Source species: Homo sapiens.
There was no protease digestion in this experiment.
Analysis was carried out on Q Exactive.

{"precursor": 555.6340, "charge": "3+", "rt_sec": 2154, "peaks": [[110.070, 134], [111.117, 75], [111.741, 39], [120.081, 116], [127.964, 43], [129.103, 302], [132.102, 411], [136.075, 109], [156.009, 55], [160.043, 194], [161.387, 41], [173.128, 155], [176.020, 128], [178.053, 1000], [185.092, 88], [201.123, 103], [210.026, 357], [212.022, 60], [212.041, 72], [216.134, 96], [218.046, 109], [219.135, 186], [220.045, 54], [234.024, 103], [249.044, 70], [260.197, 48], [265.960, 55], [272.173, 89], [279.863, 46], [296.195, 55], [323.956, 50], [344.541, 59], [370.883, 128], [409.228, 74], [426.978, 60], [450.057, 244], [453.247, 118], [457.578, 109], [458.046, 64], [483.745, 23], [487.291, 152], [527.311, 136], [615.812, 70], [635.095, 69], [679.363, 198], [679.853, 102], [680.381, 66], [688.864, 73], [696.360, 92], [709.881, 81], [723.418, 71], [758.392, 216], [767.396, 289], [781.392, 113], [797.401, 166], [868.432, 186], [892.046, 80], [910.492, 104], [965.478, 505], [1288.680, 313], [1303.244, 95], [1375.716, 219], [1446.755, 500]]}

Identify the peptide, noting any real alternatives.
1. SKITHRIHWESASL (confident)

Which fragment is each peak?
110.070 -> immonium H | 132.102 -> y1 | 201.123 -> y2-H2O | 216.134 -> b2 | 219.135 -> y2 | 487.291 -> b8^2+ | 679.363 -> b11-H2O^2+ | 679.853 -> b11-NH3^2+ | 723.418 -> b6 | 758.392 -> b13-H2O^2+ | 767.396 -> b13^2+ | 1288.680 -> b10 | 1375.716 -> b11 | 1446.755 -> b12

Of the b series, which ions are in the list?
b2, b6, b8, b10, b11, b12 and b13.